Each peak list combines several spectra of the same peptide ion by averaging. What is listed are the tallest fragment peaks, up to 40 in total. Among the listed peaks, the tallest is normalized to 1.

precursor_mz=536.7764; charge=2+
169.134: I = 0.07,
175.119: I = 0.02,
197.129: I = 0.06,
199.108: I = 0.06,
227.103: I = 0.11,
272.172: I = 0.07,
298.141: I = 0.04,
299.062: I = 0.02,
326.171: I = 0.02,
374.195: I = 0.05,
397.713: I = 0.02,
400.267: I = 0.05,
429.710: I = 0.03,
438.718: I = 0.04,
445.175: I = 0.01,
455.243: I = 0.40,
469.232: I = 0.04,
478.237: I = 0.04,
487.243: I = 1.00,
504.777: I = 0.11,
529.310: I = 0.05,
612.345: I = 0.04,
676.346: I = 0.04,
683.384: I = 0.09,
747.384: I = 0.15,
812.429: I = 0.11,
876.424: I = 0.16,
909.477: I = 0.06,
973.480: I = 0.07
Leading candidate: VPEAM[Oxidation]EKPR
Estimated probability: 99%
Mods: oxidation on M5
Elemental formula: C45H77N13O15S
Calculated monoisotopic mass: 1071.5383 Da
Matched intensity: 97%
Protein: NAD-dependent protein deacylase (cobB, P75960)
Protein positions: 34-42
Taxon: Escherichia coli
Order taken from the database: none
Peak annotations:
m/z 175.119: y1
m/z 272.172: y2
m/z 400.267: y3
m/z 529.310: y4
m/z 676.346: y5
m/z 747.384: y6
m/z 374.195: y6(2+)
m/z 876.424: y7
m/z 438.718: y7(2+)
m/z 973.480: y8
m/z 487.243: y8(2+)
m/z 197.129: b2
m/z 326.171: b3
m/z 612.345: y5-CH4SO
m/z 683.384: y6-CH4SO
m/z 812.429: y7-CH4SO
m/z 429.710: y7-H2O(2+)
m/z 909.477: y8-CH4SO
m/z 455.243: y8-CH4SO(2+)
m/z 478.237: y8-H2O(2+)
m/z 169.134: a2
m/z 504.777: precursor-CH4SO(2+)
m/z 199.108: PE-CO internal
m/z 227.103: PE internal
m/z 298.141: PEA internal
m/z 445.175: PEAM[Oxidation] internal

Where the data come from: Organism of origin: Escherichia coli. Fragmentation type: HCD.